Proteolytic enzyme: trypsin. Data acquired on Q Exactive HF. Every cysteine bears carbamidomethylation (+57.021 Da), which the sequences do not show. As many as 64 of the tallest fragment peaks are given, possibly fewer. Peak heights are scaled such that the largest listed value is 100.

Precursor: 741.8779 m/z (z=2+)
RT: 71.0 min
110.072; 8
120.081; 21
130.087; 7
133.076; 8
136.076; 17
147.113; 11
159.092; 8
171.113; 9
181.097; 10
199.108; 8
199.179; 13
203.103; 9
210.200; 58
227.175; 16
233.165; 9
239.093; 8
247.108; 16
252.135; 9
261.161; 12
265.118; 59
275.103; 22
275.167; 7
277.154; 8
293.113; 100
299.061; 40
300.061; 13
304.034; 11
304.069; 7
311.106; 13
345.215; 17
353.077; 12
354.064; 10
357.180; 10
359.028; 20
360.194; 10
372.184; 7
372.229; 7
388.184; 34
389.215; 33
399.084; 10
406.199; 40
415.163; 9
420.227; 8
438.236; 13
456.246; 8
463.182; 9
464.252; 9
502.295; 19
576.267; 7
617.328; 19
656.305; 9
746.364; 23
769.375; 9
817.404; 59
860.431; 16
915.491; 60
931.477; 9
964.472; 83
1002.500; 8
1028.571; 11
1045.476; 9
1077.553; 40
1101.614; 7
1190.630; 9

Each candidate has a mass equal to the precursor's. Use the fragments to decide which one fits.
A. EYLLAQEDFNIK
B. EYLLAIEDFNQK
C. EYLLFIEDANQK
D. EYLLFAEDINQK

D, that is, EYLLFAEDINQK.

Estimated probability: 99%
Labelled peaks: 120.08 -> Imm-F, 130.09 -> y1-NH3, 136.08 -> Imm-Y, 147.11 -> y1, 199.18 -> internal LL-CO, 227.18 -> internal LL, 233.17 -> internal LF-CO, 261.16 -> internal LF, 265.12 -> a2, 275.10 -> b2-H2O, 275.17 -> y2, 277.15 -> internal YL, 293.11 -> b2, 372.18 -> y3-NH3, 388.18 -> b3-H2O, 389.22 -> y3, 406.20 -> b3, 463.18 -> internal FAED, 502.30 -> y4, 617.33 -> y5, 746.36 -> y6, 817.40 -> y7, 964.47 -> y8, 1077.55 -> y9, 1190.63 -> y10